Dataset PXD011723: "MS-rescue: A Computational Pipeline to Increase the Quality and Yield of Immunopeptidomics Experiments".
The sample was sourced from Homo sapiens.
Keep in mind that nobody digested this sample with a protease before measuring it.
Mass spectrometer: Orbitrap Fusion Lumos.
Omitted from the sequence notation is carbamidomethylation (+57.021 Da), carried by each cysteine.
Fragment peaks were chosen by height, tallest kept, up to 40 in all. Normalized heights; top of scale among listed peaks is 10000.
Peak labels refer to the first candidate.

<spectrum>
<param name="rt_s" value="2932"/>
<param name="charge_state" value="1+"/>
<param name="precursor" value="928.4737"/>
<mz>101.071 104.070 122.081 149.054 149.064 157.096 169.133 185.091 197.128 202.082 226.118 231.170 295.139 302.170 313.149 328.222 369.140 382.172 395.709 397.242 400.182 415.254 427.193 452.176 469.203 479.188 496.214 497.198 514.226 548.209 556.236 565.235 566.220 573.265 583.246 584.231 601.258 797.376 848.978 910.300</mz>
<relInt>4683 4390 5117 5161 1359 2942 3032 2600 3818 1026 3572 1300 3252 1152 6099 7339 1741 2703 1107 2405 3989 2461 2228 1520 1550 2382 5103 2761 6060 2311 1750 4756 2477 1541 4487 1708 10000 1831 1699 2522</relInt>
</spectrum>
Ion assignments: 231.170 y2, 328.222 y3, 415.254 y4, 185.091 b2, 313.149 b3, 400.182 b4, 514.226 b5, 601.258 b6, 797.376 b8, 397.242 y4-18, 382.172 b4-18, 496.214 b5-18, 497.198 b5-17, 583.246 b6-18, 584.231 b6-17, 157.096 a2, 573.265 a6, 169.133 PV-28 internal, 197.128 PV internal, 202.082 SN internal, 226.118 PQ internal, 427.193 PQSN internal, 101.071 Q immonium
Best match: SPQSNSPVL (99%)
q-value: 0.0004
Source protein: Abasic site processing protein HMCES (HMCES, Q96FZ2)
Position in protein: 45-53
Stretches of unproven order: S1-P2